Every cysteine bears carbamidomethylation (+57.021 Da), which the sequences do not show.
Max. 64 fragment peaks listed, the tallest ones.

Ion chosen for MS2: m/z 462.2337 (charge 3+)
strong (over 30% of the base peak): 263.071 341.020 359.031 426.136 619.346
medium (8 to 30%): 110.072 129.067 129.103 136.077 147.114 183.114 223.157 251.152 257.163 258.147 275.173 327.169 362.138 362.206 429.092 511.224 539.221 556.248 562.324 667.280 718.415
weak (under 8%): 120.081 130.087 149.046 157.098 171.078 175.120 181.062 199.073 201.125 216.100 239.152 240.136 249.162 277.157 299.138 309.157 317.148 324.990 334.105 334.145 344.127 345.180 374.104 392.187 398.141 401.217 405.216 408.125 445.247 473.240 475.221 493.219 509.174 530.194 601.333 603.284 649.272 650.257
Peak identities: 147.11: y1 +K, 275.17: y2 +Q, 362.21: y3 +S, 562.32: y5 +VT, 619.35: y6 +G, 718.42: y7 +V, 263.07: b2 +M(+15.99)D, 426.14: b3 +Y, 539.22: b4 +L, 667.28: b5 +Q, 129.10: y1-H2O, 130.09: y1-NH3, 257.16: y2-H2O, 258.15: y2-NH3, 345.18: y3-NH3, 445.25: y4-H2O, 601.33: y6-H2O, 199.07: b2-CH4SO, 362.14: b3-CH4SO, 408.13: b3-H2O, 475.22: b4-CH4SO, 603.28: b5-CH4SO, 649.27: b5-H2O, 650.26: b5-NH3, 398.14: a3, 511.22: a4, 157.10: int(VG), 183.11: int(VT-H2O), 201.13: int(VT), 216.10: int(SQ), 249.16: int(YL-CO), 277.16: int(YL), 299.14: int(TSQ-H2O), 317.15: int(TSQ), 392.19: int(DYL), 405.22: int(YLQ), 136.08: Y immonium
Peptide candidates:
* M(+15.99)DYLQVGVTSQK | 99%
Modified residues: oxidation on M1
Elemental formula: C59H97N15O21S
Precursor error: +6.4 ppm
Bonds covered: 9 of 11
Protein's organism: Homo sapiens
Precursor neutral mass: 1383.679 Da
Residues whose order the peaks leave open: M1-D2, V8-T9

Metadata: In terms of species, the sample is from Homo sapiens. Proteolytic enzyme: trypsin. For these spectra the fragmentation method was HCD.